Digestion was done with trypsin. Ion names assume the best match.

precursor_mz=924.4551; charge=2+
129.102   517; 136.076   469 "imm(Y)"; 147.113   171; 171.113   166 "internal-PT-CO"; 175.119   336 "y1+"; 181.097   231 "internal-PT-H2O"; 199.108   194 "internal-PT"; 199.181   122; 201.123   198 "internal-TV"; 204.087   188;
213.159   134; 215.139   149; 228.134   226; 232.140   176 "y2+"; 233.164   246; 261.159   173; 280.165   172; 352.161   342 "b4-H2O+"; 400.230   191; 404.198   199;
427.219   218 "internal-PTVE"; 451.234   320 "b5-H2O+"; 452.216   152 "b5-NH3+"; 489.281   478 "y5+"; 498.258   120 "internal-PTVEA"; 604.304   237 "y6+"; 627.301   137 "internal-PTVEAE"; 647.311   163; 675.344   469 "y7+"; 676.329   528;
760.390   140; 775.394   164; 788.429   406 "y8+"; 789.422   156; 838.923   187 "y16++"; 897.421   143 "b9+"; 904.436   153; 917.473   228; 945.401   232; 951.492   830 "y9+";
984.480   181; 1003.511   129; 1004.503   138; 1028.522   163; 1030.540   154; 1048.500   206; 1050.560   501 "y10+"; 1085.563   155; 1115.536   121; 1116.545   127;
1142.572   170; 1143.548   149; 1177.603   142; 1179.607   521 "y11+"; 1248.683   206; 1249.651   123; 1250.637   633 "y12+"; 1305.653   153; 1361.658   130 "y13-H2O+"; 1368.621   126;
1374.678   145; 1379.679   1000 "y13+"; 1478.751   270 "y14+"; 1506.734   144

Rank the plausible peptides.
GNPTVEAEVYLADGTVGR
Estimated probability: 0.90

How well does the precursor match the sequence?
We calculate m/z 924.4603, so the error is -5.7 ppm.

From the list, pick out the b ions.
b9.

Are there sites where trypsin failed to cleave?
None present.

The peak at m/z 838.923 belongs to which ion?
m/z 838.923 is due to y16++, that is, the last 16 residues (PTVEAEVYLADGTVGR), charge 2+.